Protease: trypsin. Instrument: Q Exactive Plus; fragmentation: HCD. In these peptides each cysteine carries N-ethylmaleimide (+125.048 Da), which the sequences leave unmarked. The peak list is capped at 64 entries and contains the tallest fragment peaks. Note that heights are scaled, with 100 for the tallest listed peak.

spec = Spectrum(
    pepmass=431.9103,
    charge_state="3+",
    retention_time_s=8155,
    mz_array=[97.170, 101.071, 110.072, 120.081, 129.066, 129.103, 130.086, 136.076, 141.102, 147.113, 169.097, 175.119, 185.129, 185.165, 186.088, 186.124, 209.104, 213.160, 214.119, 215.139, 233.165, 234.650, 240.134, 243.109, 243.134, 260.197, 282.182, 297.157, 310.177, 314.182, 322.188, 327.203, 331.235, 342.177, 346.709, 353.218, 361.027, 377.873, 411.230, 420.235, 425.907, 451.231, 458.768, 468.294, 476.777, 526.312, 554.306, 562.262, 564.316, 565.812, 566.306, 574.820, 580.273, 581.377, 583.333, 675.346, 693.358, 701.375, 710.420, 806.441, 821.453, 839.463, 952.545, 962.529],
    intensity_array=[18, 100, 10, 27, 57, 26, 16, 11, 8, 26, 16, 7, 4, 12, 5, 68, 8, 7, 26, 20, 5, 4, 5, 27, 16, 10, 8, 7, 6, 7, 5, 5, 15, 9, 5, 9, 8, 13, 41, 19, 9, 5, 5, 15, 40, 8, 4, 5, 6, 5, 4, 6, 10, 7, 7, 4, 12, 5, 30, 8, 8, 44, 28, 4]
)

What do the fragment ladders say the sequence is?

For precursor m/z 431.9103 and charge 3+: neutral mass 1292.709 Da.

Beginning at water plus a proton (19.018), read the y ions from the C-terminus:
y1 147.113: +128.095 = K
y2 260.197: +113.084 = L/I
y3 331.235: +71.038 = A
y4 468.294: +137.059 = H
y5 581.377: +113.083 = L/I
y6 710.420: +129.043 = E
y7 839.463: +129.043 = E
y8 952.545: +113.082 = L/I
The gap from the last y ion to the whole peptide (MH+) is 341.17, which corresponds to a gap, left open

b series read N-terminus first; origin at a proton (1.007):
b? 129.066: +128.059 = a gap consistent with Q, or A + G
b? 243.109: +114.043 = N
b? 342.177: +99.068 = V

These steps get as far as {128.059}NVLEELHALK, leaving the gaps open. L is written for L/I.

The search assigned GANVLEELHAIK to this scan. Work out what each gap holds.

128.059 = GA (calculated 128.059)
The peptide's calculated mass is 1292.709 Da.

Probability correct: 99%
Assignments:
- 101.07: a2
- 186.12: int NV-CO
- 129.07: b2
- 839.46: y7
- 411.23: y7-H2O²⁺
- 476.78: y8²⁺
- 710.42: y6
- 952.55: y8
- 243.11: b3
- 147.11: y1
- 129.10: y1-H2O
- 214.12: int NV
- 215.14: int LE-CO
- 420.24: y7²⁺
- 130.09: y1-NH3
- 243.13: int LE
- 468.29: y4
- 331.24: y3
- 185.17: int VL-CO
- 110.07: immonium H
- 260.20: y2
- 425.91: parent-H2O³⁺
- 342.18: b4
- 209.10: int HA
- 821.45: y7-H2O
- 526.31: y9²⁺
- 314.18: a4
- 581.38: y5
- 583.33: y10²⁺
- 213.16: int VL
- 574.82: y10-NH3²⁺
- 186.09: int AN
- 322.19: int LHA
- 346.71: y6-H2O²⁺
- 451.23: int ELHA
- 327.20: int NVL
- 185.13: int AI
- 234.65: y4²⁺